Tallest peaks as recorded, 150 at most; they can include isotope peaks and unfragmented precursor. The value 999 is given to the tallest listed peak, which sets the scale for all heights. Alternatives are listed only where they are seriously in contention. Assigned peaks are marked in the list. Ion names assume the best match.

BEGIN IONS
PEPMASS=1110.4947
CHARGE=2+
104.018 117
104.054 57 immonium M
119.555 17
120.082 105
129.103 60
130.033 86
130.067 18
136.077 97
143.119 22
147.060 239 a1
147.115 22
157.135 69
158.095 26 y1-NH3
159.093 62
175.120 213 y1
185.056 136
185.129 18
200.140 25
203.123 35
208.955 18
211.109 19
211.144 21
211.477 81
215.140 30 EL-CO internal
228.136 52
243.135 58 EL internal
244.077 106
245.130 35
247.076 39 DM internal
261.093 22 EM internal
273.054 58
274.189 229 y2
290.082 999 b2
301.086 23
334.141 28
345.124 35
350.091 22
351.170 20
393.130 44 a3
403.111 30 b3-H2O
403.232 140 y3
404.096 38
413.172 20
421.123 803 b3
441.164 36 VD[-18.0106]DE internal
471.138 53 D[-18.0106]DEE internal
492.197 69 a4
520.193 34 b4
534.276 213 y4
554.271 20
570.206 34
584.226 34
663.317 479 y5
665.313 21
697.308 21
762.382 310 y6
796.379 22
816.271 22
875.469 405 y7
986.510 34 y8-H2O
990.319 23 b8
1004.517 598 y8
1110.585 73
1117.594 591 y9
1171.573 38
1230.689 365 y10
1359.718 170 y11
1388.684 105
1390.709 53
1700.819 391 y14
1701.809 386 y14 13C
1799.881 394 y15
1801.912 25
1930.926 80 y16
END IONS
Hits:
1. C[+71.0371]DMVD[-18.0106]DEELLELVEMEVR - outside chance, 15%
2. C[+71.0371]DMVDD[-18.0106]EELLELVEMEVR - outside chance, 15%
3. C[+71.0371]DMVDDE[-18.0106]ELLELVEMEVR - outside chance, 5%
The site of the modification is ambiguous.
Precursor neutral mass: 2218.975 Da

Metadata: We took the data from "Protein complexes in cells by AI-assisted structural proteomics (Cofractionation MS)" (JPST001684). Sample: Bacillus subtilis subsp. subtilis str. 168. Proteins were cut into peptides with trypsin. Spectrometer: Q Exactive.